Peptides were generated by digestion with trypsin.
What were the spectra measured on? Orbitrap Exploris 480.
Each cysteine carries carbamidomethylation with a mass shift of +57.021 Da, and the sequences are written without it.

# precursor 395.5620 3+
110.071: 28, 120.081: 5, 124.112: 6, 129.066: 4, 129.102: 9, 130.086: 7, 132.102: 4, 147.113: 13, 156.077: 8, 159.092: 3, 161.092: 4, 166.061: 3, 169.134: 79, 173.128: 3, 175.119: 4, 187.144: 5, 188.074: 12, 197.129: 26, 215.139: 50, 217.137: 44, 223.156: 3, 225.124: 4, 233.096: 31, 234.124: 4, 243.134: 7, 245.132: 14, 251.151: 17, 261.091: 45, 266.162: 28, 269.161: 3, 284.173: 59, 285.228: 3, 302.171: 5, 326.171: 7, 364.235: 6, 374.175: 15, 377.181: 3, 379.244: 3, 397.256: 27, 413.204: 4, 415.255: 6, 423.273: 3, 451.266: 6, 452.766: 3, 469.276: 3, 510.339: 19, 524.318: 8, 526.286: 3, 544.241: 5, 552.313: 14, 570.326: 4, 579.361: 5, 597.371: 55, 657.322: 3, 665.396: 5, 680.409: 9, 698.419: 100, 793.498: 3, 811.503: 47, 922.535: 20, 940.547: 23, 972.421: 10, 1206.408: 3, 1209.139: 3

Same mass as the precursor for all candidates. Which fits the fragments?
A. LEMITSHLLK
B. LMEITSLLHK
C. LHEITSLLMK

Candidate B: LMEITSLLHK.

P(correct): 0.99
Explained peaks: 110.071 H immonium; 129.102 y1-18; 130.086 y1-17; 147.113 y1; 187.144 internal-IT-28; 197.129 internal-IT-18; 215.139 internal-IT; 217.137 a2; 223.156 internal-LH-28; 225.124 internal-EI-18; 233.096 internal-ME-28; 243.134 internal-EI; 245.132 b2; 251.151 internal-LH; 261.091 internal-ME; 266.162 y2-18; 284.173 y2; 302.171 internal-ITS; 364.235 internal-LLH; 374.175 b3; 379.244 y3-18; 397.256 y3; 415.255 internal-ITSL; 451.266 internal-SLLH; 510.339 y4; 579.361 y5-18; 597.371 y5; 657.322 b6-18; 680.409 y6-18; 698.419 y6; 793.498 y7-18; 811.503 y7; 922.535 y8-18; 940.547 y8